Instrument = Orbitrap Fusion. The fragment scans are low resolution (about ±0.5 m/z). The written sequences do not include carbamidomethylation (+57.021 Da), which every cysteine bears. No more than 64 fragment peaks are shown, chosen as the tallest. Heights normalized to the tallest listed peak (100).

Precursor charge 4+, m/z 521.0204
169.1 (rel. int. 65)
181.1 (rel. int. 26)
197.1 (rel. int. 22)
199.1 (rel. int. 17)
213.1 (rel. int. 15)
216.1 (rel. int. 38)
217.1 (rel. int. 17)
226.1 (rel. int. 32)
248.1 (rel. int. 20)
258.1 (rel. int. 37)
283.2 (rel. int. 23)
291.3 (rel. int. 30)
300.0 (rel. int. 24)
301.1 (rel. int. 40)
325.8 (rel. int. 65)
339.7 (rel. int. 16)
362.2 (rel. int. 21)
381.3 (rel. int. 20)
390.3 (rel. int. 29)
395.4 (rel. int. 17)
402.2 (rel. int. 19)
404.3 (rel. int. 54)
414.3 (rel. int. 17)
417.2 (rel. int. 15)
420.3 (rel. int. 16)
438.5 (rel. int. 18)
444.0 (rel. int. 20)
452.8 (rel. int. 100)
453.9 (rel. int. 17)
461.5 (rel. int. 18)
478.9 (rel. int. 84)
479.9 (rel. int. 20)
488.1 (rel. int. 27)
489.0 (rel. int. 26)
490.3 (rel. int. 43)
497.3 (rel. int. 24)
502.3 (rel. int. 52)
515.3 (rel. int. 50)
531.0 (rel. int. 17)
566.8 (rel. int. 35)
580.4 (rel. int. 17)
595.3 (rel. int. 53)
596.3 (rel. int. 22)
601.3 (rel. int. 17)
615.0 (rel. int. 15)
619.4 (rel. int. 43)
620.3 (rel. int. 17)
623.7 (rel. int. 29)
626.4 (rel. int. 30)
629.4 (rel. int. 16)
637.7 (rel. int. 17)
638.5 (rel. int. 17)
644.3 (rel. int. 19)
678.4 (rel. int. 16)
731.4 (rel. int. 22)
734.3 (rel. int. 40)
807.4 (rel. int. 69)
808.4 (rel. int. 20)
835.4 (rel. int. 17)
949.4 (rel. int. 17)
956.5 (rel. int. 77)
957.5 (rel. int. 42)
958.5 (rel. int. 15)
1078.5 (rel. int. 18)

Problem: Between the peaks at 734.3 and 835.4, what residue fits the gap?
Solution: The gap equals 101.1 and corresponds to threonine (T), which has a residue mass of 101.0.

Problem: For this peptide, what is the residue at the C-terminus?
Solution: Lysine, K.

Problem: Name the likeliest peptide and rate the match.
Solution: R(+10.01)K(+8.01)PDYEPVENTDEAQK(+8.01)K(+8.01) (near certain)

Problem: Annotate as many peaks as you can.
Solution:
b4^2 258.1
y2 291.3
b5^2 339.7
b6^2 404.3
b7^2 452.8
y4 490.3
b4-H2O 497.3
b8^2 502.3
b4 515.3
b9^2 566.8
b10-H2O^2 615.0
y5 619.4
y5+i 620.3
b10^2 623.7
b5 678.4
y6 734.3
b6 807.4
b6+i 808.4
y7 835.4
y9 1078.5

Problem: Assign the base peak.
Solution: The peak at m/z 452.8 comes from b7^2, that is, the first 7 residues (RKPDYEP), charge 2+.